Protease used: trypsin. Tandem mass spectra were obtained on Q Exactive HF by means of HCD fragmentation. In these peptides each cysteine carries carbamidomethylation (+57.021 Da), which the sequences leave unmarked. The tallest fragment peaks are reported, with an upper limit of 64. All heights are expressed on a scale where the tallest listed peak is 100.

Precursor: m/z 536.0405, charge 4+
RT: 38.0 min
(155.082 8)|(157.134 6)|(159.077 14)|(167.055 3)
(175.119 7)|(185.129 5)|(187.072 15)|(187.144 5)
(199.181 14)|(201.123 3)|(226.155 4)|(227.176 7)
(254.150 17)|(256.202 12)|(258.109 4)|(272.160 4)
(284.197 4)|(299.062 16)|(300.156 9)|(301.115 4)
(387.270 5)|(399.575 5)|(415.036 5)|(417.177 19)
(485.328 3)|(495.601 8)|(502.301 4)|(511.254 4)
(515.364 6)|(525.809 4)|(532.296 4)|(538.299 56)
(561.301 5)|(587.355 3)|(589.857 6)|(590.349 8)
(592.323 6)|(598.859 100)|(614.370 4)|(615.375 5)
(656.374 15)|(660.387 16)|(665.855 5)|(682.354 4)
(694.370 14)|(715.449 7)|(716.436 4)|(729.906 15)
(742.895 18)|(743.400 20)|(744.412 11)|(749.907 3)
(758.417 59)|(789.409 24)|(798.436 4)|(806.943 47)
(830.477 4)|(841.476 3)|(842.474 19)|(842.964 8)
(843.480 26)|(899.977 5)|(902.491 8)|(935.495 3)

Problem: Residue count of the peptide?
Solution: 20 residues in total.

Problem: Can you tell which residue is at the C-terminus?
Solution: Lysine, written K.

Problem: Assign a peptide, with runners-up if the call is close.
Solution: GTIADAPGFDPLRDAEVLRK
Estimated probability: 99%
Competing matches: none in contention

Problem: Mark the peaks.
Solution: 515.364 y(4), 715.449 y(6), 830.477 y(7), 598.859 y(10)(2+), 399.575 y(10)(3+), 656.374 y(11)(2+), 729.906 y(12)(2+), 758.417 y(13)(2+), 806.943 y(14)(2+), 538.299 y(14)(3+), 899.977 y(16)(2+), 935.495 y(17)(2+), 159.077 b(2), 272.160 b(3), 589.857 y(10)-H2O(2+), 590.349 y(10)-NH3(2+), 749.907 y(13)-NH3(2+), 798.436 y(14)-NH3(2+), 254.150 b(3)-H2O, 511.254 b(6)-H2O, 155.082 internal PG, 157.134 internal IA-CO, 185.129 internal IA, 187.072 internal AD, 258.109 internal ADA, 300.156 internal IAD, 417.177 internal PGFD, 682.354 internal PLRDAE

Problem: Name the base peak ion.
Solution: m/z 598.859: y(10)(2+), the last 10 residues (PLRDAEVLRK), charge 2+.

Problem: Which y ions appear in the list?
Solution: y4, y6, y7, y10, y11, y12, y13, y14, y16 and y17.

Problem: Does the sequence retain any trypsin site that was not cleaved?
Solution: Yes; the enzyme missed 2, after R13 and R19.